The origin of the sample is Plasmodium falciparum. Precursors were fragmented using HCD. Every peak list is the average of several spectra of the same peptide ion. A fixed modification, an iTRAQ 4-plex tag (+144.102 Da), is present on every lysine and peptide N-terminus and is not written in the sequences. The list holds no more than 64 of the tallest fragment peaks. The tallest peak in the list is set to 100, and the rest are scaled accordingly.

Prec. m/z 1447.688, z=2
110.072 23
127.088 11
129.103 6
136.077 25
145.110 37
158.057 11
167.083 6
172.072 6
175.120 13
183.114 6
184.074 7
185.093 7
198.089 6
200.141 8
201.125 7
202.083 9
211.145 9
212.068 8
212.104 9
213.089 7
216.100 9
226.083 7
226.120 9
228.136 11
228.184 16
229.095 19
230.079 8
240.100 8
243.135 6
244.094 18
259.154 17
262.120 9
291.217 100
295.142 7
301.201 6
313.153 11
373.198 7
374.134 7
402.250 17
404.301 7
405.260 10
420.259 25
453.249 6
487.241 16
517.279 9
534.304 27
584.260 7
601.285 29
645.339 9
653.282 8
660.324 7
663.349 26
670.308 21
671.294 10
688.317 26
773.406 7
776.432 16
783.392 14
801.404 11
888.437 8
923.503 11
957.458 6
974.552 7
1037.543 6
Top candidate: NNNNSISSSEYLNEFNFIENEK - 0.99
Molecular formula: C119[13C]6H188N32[15N]2O45; Theoretical neutral mass: 2893.3610 Da; Cleavages seen: 14 of 21; Residues whose order the peaks leave open: S8-F15
Peak identities:
imm(Y)	136.077
tag ion	145.110
internal-SI-H2O	183.114
internal-NS-H2O	184.074
internal-LN-CO	200.141
internal-SI	201.125
internal-NS	202.083
internal-NE-CO	216.100
internal-NE-H2O	226.083
internal-LN	228.136
internal-NN	229.095
internal-IE	243.135
internal-NE	244.094
b1	259.154
internal-FN	262.120
y1	291.217
b2	373.198
y2-H2O	402.250
y2	420.259
b3	487.241
y3-NH3	517.279
y3	534.304
b4-NH3	584.260
b4	601.285
y4-H2O	645.339
a5	660.324
y4	663.349
b5-H2O	670.308
b5-NH3	671.294
b5	688.317
a6	773.406
y5	776.432
b6-H2O	783.392
b6	801.404
b7	888.437
y6	923.503
b8-H2O	957.458
y7	1037.543